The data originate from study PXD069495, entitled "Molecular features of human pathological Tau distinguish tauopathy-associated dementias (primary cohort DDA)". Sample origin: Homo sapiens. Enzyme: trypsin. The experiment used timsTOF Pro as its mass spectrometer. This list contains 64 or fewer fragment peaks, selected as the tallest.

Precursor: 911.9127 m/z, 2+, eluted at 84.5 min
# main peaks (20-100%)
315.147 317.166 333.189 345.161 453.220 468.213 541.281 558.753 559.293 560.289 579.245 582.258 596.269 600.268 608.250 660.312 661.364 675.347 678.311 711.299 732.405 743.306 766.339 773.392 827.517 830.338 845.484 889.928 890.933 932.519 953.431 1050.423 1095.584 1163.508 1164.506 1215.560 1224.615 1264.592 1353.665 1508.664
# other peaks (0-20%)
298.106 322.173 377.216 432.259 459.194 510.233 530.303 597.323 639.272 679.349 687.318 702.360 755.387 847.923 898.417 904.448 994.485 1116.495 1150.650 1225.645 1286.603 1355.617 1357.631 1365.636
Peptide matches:
1. GWAPTFLGYSM[Oxidation]QGLC[Trioxidation]K [favoured, 80%]
Observed mass: 1821.811 Da
Peak identities:
* 298.11 = y2
* 315.15 = b3
* 468.21 = y4
* 579.25 = y5-17
* 582.26 = y10(2+)
* 596.27 = y5
* 660.31 = b6
* 679.35 = int. PTFLGY
* 743.31 = y6
* 755.39 = b7-18
* 766.34 = y7-64
* 773.39 = b7
* 830.34 = y7
* 1050.42 = y9
* 1163.51 = y10
* 1164.51 = y10 isotope
* 1355.62 = b12
* 1508.66 = y13